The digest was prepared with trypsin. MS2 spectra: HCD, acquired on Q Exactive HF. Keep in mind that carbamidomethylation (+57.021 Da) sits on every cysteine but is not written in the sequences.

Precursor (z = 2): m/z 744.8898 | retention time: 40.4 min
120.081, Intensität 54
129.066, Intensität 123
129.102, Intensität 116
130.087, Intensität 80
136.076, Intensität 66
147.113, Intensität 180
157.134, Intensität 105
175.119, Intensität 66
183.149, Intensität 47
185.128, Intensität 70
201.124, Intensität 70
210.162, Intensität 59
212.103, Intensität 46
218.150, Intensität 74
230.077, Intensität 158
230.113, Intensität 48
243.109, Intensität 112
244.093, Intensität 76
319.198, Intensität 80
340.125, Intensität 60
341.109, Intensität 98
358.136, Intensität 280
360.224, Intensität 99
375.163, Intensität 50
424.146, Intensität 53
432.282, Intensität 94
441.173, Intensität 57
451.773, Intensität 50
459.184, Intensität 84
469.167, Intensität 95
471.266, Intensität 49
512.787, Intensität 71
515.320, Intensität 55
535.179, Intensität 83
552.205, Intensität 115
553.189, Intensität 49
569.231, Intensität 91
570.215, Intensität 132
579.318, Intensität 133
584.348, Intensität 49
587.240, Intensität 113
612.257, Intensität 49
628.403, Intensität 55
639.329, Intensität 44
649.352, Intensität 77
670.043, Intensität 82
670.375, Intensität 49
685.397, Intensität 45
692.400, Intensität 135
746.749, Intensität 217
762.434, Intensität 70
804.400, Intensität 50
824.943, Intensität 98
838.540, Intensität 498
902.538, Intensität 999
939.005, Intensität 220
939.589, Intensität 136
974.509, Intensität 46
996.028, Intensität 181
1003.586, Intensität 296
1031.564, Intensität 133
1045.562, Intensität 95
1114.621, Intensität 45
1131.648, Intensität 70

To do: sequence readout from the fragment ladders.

Taking the precursor at m/z 744.8898 with its charge of 2+, we get a neutral mass of 1487.765 Da.

y series, C-terminal residue first, counted from water plus a proton (19.018):
y1 147.113: +128.095 = K
y2 218.150: +71.037 = A
y3 319.198: +101.048 = T
y4 432.282: +113.084 = L/I
y5 579.318: +147.036 = M(+15.99)
y6 692.400: +113.082 = L/I
y8 902.538: +210.138 = a gap consistent with L/I + P
y9 1003.586: +101.048 = T
y10 1131.648: +128.062 = Q
Interval from the last y ion to the full peptide (MH+): 357.12 = residues not identified by this step

The b-ion series, read from the N-terminus, with a start of 1.007 (one proton):
b ion 129.066: +128.059 = a gap consistent with Q, or A + G
b ion 243.109: +114.043 = N
b ion 358.136: +115.027 = D
b ion 587.240: +229.104 = a gap consistent with Q + T

Reading, N- to C-terminus: [gap 128.059]NDQT[gap 210.138]LM(+15.99)LTAK (unresolved stretches are given as masses). I and L are not distinguished.

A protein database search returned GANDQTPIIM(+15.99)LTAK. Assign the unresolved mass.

128.059: GA, 128.059 by calculation
210.138: PI, 210.137 by calculation
The whole peptide comes to 1487.765 Da, against 1487.765 measured.

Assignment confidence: 99%
Fragment matches: b2 129.066, y1-H2O 129.102, y1-NH3 130.087, y1 147.113, y2-NH3 201.124, int(QT-H2O) 212.103, y2 218.150, int(ND) 230.077, int(QT) 230.113, b3 243.109, int(DQ) 244.093, y3 319.198, b4-H2O 340.125, b4-NH3 341.109, b4 358.136, y4 432.282, y8++ 451.773, int(NDQT) 459.184, b5-NH3 469.167, int(PIIM(+15.99)) 471.266, y5-CH4SO 515.320, b6-H2O 569.231, b6-NH3 570.215, y5 579.318, int(PIIM(+15.99)L) 584.348, b6 587.240, y6-CH4SO 628.403, int(PIIM(+15.99)LT) 685.397, y6 692.400, y8-CH4SO 838.540, y8 902.538, y9-CH4SO 939.589, y9 1003.586, y10-NH3 1114.621, y10 1131.648